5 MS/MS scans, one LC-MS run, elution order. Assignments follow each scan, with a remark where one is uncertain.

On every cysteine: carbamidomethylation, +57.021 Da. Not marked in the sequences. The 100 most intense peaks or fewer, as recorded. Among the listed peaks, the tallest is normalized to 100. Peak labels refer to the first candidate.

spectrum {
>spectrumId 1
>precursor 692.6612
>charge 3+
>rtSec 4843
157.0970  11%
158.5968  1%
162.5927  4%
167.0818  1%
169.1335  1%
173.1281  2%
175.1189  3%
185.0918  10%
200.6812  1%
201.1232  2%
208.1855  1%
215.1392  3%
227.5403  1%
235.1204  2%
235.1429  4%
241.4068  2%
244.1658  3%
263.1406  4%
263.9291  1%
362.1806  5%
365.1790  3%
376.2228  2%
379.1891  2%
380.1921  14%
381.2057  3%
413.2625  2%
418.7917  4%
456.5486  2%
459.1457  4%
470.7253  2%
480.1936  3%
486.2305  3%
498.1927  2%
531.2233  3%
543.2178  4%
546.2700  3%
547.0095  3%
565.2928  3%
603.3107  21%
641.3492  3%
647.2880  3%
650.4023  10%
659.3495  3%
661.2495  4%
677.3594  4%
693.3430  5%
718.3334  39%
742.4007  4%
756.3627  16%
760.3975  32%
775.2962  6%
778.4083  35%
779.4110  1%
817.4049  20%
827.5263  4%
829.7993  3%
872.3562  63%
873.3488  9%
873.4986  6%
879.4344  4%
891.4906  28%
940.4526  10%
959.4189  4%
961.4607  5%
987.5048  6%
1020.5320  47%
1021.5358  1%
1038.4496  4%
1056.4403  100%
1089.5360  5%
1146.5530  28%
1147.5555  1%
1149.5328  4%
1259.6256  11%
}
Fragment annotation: 1056.4403 y9+, 872.3562 y7+, 1020.5320 b9+, 778.4083 b7+, 760.3975 b7-H2O+, 891.4906 b8+, 380.1921 b3+, 157.0970 y3-H3PO4++, 185.0918 PS internal, 775.2962 y6+, 873.4986 b8-H2O+, 362.1806 b3-H2O+, 677.3594 b6+, 661.2495 y5+, 244.1658 y2+, 659.3495 b6-H2O+, 480.1936 y8++, 215.1392 a2+, 641.3492 PSITLE internal, 546.2700 b5-H2O+, 173.1281 SI-CO internal, 498.1927 y4+, 201.1232 SI internal, 235.1204 HP internal, 167.0818 PS-H2O internal, 1021.5358 b9+ iso1, 779.4110 b7+ iso1
Ranking:
- EIHPSITLEPSPNYSS[Phospho]PK - 0.70
- EIHPSITLEPSPNY[Phospho]SSPK - 0.20
- EIHPSITLEPSPNYS[Phospho]SPK - 0.05
The fragments leave the site open.
Source protein: Disks large-associated protein 1-like isoform X1 (LOC113095751, A0A6P6P6V6)
Neutral mass: 2074.962 Da
Likely interfering peptide: VYLVHEGYQGLVDGGDNIK, charge 3, m/z 692.68; its peaks: 263.1406 b2+, 376.2228 b3+, 603.3107 y6+, 718.3334 y7+, 817.4049 y8+, 987.5048 y10+, 1089.5360 b9+, 1146.5530 b10+

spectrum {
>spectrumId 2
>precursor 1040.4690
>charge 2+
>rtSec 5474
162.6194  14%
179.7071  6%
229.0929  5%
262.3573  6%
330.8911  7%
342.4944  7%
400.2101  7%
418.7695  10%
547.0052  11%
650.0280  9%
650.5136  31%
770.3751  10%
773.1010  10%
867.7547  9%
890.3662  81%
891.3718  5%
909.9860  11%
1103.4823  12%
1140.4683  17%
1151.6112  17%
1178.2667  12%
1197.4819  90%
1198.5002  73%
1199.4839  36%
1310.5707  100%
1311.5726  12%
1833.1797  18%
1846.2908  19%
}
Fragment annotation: 1310.5707 y11+, 1197.4819 y10+, 890.3662 y7+, 1140.4683 y9+, 1311.5726 y11+ iso1, 770.3751 b7+, 891.3718 y7+ iso1, 229.0929 NN internal
Ranking:
- LDNNEALLGSYPVDDECR - 0.60
Neutral mass: 2078.923 Da

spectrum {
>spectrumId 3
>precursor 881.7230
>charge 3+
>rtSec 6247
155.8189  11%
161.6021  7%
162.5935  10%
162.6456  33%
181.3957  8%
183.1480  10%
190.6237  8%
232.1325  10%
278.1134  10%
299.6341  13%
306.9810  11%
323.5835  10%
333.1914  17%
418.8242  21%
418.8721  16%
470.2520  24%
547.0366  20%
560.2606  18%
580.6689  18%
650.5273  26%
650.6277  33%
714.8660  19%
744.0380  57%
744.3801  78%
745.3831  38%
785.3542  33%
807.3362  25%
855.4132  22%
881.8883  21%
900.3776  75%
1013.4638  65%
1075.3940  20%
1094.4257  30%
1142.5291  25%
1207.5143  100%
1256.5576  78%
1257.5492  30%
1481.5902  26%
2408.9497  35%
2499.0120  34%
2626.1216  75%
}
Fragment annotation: 1207.5143 b10-NH3+, 1256.5576 y10+, 900.3776 y7+, 1013.4638 y8+, 785.3542 y6+, 1094.4257 b9-NH3+, 807.3362 b13-NH3++, 1142.5291 y9+, 470.2520 y3+, 333.1914 y2+, 278.1134 YN internal
Ranking:
- QNLMTS[Phospho]REALYNELDAEDHWK - 0.50
- QNLMT[Phospho]SREALYNELDAEDHWK - 0.40
The fragments leave the site open.
Neutral mass: 2642.147 Da

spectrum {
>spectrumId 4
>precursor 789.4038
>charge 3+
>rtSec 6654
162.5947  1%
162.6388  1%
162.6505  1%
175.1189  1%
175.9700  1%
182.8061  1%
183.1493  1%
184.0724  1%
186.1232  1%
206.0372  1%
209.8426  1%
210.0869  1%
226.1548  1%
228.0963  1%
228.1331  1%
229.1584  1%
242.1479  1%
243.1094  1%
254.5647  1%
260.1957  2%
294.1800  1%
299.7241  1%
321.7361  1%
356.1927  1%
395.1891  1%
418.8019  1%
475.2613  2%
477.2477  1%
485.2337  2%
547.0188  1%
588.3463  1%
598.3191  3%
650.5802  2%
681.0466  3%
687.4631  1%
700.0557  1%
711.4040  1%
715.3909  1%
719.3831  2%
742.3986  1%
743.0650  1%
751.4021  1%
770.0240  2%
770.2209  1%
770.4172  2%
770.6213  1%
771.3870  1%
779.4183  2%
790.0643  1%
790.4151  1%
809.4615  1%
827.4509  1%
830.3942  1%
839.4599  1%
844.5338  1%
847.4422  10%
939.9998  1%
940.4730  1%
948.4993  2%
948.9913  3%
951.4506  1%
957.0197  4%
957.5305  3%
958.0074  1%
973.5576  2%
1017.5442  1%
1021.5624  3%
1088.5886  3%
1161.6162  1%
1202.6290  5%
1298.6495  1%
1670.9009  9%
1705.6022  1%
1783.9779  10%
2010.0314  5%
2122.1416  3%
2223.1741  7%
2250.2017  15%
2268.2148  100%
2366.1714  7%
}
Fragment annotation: 1783.9779 y15+, 1670.9009 y14+, 2366.1714 precursor+, 1202.6290 y10+, 957.0197 y16++, 1088.5886 y9+, 598.3191 b6-H3PO4+, 2122.1416 b19-H3PO4+, 681.0466 y17+++, 948.4993 y16-NH3++, 973.5576 y8+, 770.4172 y13-H2O++, 779.4183 y13++, 485.2337 b5-H3PO4+, 260.1957 y2+, 711.4040 b7-H3PO4+, 356.1927 b4-H3PO4+, 844.5338 y7+, 321.7361 y5++, 700.0557 y18+++, 839.4599 b8-H3PO4+, 827.4509 y14-NH3++, 715.3909 y12++, 477.2477 b9-H3PO4++, 228.0963 b3-H3PO4+
Ranking:
- S[Phospho]TGKEILQNLNDESDRLLIK - 0.75
- ST[Phospho]GKEILQNLNDESDRLLIK - 0.25
The fragments leave the site open.
Neutral mass: 2365.190 Da

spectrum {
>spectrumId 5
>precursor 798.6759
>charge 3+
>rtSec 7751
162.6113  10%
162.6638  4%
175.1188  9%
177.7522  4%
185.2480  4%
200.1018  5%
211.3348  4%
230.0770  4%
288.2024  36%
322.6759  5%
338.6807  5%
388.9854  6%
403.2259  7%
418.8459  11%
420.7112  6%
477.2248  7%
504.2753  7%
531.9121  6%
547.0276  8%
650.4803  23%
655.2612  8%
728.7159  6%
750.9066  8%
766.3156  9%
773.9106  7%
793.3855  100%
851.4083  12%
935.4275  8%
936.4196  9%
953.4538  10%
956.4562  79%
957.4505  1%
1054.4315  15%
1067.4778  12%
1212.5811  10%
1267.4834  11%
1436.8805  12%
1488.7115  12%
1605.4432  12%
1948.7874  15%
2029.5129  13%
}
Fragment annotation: 793.3855 y7-H3PO4+, 956.4562 y8-H3PO4+, 288.2024 y2+, 1054.4315 y8+, 1212.5811 y11-H3PO4+, 953.4538 b9+, 766.3156 b7-NH3+, 936.4196 b9-NH3+, 175.1188 y1+, 935.4275 b9-H2O+, 403.2259 y3+, 504.2753 y4+, 200.1018 b2+
Ranking:
- QAYEAGYLGMGAQYGS[Phospho]YTDLR - 0.90
Molecular formula: C102H149N26O37PS
Share of listed intensity explained: 57%
Neutral mass: 2393.006 Da

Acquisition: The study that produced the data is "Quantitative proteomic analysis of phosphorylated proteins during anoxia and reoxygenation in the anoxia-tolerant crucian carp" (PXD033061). Derived from Carassius carassius. Sample conditions: material: brain; extract: phosphopeptides (TiO2 enrichment). Proteins were proteolysed with trypsin. These spectra were measured on Q Exactive.